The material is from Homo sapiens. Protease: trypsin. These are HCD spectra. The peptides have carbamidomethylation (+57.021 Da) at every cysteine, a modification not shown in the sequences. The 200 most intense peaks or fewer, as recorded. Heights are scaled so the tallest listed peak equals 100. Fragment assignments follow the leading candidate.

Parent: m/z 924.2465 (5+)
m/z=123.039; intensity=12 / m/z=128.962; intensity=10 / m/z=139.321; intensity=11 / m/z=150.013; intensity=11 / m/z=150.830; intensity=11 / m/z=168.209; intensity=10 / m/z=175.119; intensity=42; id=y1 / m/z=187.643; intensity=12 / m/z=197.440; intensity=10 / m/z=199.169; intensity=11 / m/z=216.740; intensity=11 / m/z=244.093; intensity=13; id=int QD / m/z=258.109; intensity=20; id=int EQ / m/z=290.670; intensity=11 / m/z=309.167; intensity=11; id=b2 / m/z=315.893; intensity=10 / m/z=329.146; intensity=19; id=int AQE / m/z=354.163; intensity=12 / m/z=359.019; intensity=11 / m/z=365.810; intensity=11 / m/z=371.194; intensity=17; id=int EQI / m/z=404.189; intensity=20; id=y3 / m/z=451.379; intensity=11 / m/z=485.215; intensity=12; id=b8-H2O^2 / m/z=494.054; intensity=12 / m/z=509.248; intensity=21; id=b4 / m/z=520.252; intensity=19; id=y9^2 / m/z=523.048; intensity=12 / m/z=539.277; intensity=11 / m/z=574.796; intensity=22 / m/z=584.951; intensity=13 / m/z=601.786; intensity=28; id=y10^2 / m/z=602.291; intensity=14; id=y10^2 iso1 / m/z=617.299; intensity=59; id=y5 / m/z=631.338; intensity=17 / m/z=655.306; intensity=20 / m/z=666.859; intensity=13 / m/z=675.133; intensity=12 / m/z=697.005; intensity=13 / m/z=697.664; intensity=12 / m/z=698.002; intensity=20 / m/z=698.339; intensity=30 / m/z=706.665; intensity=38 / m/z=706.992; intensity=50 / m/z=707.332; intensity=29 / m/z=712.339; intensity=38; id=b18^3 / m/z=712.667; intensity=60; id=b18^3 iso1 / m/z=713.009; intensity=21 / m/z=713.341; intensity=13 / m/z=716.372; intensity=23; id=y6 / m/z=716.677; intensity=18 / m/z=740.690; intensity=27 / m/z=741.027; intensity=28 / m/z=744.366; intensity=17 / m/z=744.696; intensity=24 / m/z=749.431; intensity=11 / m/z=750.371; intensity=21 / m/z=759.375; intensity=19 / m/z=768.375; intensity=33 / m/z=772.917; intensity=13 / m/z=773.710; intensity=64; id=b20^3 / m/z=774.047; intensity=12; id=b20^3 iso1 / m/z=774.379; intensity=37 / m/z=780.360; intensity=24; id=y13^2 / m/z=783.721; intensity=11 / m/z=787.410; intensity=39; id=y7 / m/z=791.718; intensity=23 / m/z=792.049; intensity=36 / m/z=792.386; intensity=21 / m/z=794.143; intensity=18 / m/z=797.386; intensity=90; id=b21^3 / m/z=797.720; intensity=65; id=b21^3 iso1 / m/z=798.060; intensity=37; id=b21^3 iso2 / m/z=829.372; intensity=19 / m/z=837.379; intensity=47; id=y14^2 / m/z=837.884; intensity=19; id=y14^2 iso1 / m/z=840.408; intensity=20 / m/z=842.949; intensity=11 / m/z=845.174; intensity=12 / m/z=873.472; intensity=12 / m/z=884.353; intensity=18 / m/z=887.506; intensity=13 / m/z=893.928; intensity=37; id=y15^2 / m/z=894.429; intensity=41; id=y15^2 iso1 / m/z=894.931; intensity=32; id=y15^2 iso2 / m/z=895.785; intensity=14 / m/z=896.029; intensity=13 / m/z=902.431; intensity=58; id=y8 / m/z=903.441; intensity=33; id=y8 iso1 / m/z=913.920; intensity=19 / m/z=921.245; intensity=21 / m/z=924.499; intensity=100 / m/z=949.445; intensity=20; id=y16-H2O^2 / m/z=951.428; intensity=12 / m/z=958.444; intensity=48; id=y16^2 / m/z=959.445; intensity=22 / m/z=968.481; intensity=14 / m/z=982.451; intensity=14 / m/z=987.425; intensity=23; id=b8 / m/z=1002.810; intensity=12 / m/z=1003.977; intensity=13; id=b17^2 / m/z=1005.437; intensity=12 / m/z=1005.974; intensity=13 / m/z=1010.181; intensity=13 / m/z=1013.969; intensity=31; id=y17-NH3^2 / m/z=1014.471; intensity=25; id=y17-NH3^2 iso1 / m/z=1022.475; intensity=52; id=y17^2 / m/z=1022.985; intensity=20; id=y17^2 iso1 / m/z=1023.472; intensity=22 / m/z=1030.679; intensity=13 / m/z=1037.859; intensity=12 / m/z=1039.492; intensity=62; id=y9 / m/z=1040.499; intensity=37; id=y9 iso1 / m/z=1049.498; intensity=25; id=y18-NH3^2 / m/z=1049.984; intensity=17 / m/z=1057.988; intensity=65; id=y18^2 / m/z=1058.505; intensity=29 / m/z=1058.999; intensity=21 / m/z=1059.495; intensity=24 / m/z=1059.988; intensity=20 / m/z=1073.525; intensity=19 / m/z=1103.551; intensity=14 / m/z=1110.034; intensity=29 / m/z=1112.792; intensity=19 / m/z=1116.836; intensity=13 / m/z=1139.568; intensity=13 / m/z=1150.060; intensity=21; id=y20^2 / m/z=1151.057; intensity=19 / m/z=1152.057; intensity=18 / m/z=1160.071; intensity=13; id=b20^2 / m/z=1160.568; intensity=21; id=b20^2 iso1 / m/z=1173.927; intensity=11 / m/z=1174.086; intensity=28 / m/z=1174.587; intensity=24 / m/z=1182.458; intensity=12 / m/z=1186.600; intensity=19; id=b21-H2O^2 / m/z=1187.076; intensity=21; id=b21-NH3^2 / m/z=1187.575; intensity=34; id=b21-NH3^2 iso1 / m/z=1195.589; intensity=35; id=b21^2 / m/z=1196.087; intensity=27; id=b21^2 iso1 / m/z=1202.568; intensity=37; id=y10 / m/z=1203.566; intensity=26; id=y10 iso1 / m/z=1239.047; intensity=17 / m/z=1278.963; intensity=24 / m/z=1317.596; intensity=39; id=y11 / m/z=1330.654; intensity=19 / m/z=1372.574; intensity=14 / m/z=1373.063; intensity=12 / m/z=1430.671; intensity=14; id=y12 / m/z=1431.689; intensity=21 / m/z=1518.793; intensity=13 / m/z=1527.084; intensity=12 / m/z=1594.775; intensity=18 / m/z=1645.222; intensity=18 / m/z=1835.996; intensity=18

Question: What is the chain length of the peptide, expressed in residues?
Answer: Peptide length = 40 residues.

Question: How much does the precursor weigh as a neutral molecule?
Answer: 4616.196 Da, i.e. (m/z − 1.00728) × 5.

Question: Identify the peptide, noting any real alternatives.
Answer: (carb)-KHEAFESDLAAHQDRVEQIAAIAQELNELDYHDAVNVNDR
Certainty: almost certain
Competing matches: none

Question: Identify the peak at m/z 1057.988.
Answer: The peak at m/z 1057.988 comes from y18^2, that is, the last 18 residues (AQELNELDYHDAVNVNDR), charge 2+.

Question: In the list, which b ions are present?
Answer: b2, b4, b8, b17, b18, b20 and b21.

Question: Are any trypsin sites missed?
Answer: Missed cleavages: 2; C-terminal to K1 and R15.

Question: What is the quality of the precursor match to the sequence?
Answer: Theoretical m/z = 924.2456, thus error = +1.0 ppm.